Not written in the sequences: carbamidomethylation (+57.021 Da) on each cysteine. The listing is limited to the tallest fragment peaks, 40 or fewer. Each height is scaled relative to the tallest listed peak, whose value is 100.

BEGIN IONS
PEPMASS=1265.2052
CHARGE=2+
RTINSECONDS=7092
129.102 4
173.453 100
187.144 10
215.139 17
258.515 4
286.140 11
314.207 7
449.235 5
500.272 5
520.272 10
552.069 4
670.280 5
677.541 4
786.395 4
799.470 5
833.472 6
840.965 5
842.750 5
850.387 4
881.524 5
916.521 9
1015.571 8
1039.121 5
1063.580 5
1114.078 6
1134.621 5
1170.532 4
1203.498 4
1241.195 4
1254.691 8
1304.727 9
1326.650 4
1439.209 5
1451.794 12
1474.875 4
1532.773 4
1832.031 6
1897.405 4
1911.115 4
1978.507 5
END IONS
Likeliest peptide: TIVADPTPLGLFGLAMVTLVASSQK
Certainty: fairly high
PTMs: none | Precursor error: +1.4 ppm | Intensity explained: 38% | Cleavages seen: 11 of 24 | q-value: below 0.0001 | From protein: YaaH family transporter (SMUL_2445, A0AA86E0A0) | Protein positions: 10-34 | Stretches of unproven order: T1-I2, A4-D5, P6-T7, P8-L11, G13-L14, M16-V17, T18-V20, S22-K25
Matched peaks: [(215.139, "b2"), (1451.794, "y14"), (286.140, "int. VAD"), (520.272, "y5"), (187.144, "a2"), (1304.727, "y13"), (916.521, "y18²⁺"), (1015.571, "y20²⁺"), (314.207, "b3"), (1832.031, "y18"), (833.472, "y8"), (500.272, "b5"), (1134.621, "y11"), (449.235, "y4"), (1063.580, "y10"), (129.102, "y1-H2O")]

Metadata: Organisms in this study: Sulfurospirillum multivorans and Sulfurospirillum cavolei NBRC 109482. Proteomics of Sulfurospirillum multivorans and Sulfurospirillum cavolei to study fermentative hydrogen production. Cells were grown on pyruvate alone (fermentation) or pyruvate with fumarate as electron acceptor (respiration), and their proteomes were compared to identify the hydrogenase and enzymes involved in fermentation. Conditions of this sample: material: cells; extract: crude extract, short SDS gel cleanup. Peptides were produced with trypsin as the protease. MS2 spectra: HCD, acquired on Orbitrap Fusion.